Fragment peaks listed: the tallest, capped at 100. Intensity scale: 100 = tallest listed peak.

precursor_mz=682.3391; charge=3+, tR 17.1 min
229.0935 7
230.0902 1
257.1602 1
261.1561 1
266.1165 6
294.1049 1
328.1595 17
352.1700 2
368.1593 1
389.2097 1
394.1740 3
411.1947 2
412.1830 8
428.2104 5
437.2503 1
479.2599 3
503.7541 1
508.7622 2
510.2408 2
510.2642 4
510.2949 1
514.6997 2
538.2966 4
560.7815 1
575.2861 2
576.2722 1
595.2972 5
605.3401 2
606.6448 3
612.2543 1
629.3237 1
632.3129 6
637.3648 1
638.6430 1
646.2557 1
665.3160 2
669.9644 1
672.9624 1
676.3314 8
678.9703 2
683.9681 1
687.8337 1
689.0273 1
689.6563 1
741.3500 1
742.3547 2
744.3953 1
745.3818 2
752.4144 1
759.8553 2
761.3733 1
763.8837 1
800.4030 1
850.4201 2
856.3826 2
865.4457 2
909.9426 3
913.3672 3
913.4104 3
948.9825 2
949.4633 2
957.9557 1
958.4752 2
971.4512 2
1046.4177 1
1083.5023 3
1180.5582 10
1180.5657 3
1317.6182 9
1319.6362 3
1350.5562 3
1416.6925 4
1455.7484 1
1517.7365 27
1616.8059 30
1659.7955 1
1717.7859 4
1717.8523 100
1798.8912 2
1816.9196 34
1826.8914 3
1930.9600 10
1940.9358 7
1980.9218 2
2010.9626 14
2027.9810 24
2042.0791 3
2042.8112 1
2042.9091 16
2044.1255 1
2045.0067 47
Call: NNVTVTVHPAVGDFDGFQK
Match probability: 0.99
Mods: none
Formula: C91H137N25O29
Calculated monoisotopic mass: 2044.0014 Da
Precursor mass error: -2.9 ppm
Share of listed intensity explained: 64%
Cleavages seen: 13 of 18
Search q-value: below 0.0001
Neutral mass: 2043.995 Da
Labelled peaks: [(229.0935, "b2+"), (257.1602, "y2-H2O+"), (328.1595, "b3+"), (411.1947, "b4-H2O+"), (412.1830, "b4-NH3+"), (437.2503, "int(VTVH)"), (479.2599, "y4+"), (508.7622, "b10-NH3++"), (510.2642, "b5-H2O+"), (576.2722, "y5-H2O+"), (629.3237, "b6+"), (676.3314, "p-H2O+++"), (741.3500, "y6+"), (850.4201, "y16-H2O++"), (856.3826, "y7+"), (865.4457, "b8+"), (913.4104, "y8+"), (1083.5023, "y10+"), (1180.5657, "y11+"), (1317.6182, "y12+"), (1416.6925, "y13+"), (1517.7365, "y14+"), (1616.8059, "y15+"), (1717.8523, "y16+"), (1816.9196, "y17+"), (1930.9600, "y18+"), (2045.0067, "p+")]

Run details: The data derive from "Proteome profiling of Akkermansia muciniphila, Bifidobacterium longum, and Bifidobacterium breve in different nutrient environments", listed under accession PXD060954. Derived from Akkermansia muciniphila ATCC BAA-835. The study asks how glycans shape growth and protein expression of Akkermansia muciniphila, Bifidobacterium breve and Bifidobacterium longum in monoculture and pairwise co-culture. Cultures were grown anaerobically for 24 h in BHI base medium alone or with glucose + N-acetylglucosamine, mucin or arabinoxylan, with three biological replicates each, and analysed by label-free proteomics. The sample: strain: ATCC BAA-835; treatment: monoculture; medium: BHI base medium; material: cell pellet; time: 24 h. The sample was digested using trypsin. Spectrometer: timsTOF Pro.